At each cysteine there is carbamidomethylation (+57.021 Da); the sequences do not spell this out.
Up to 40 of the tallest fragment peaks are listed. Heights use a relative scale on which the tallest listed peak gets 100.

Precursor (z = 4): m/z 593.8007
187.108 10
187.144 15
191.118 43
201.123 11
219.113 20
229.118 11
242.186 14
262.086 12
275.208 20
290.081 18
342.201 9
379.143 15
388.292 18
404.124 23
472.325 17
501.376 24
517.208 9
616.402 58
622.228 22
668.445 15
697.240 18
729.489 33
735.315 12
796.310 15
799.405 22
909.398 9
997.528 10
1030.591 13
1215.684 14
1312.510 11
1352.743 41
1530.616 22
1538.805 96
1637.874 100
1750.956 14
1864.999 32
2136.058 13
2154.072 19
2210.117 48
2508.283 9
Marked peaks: {"1637.874": "y14", "1538.805": "y13", "616.402": "y5", "191.118": "a2", "1352.743": "y11", "729.489": "y6", "1864.999": "y16", "501.376": "y4", "404.124": "CEN internal", "1530.616": "b13", "622.228": "b5", "275.208": "y2", "219.113": "b2", "2154.072": "y18", "290.081": "CE internal", "388.292": "y3", "379.143": "b3", "242.186": "LK internal", "1750.956": "y15", "1215.684": "y10", "2136.058": "y18-H2O", "735.315": "b6", "262.086": "CE-CO internal", "229.118": "ID internal", "201.123": "ID-CO internal", "997.528": "y17 2+", "517.208": "CENI internal", "342.201": "IID internal"}
Match: FACENIVGEHDEEIIDILKK
Confidence: secure
Lower-ranked matches: none
PTMs: only the fixed ones; Molecular formula: C104H166N26O35S; Mass error: +0.3 ppm; Cleavages seen: 14 of 19; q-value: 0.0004; Measured neutral mass: 2371.174 Da

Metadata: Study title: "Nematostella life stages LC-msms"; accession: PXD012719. Organism of origin: Nematostella vectensis. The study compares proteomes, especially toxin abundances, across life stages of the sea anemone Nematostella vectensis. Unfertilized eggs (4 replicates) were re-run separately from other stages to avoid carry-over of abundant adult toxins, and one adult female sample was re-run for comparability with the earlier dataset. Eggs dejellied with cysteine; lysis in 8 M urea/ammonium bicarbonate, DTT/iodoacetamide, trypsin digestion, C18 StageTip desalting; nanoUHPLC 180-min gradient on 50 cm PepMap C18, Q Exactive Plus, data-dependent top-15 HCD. Proteolytic enzyme: trypsin. These are deconvoluted peaks, so an ion of higher charge, the precursor included, can appear at its 1+ m/z.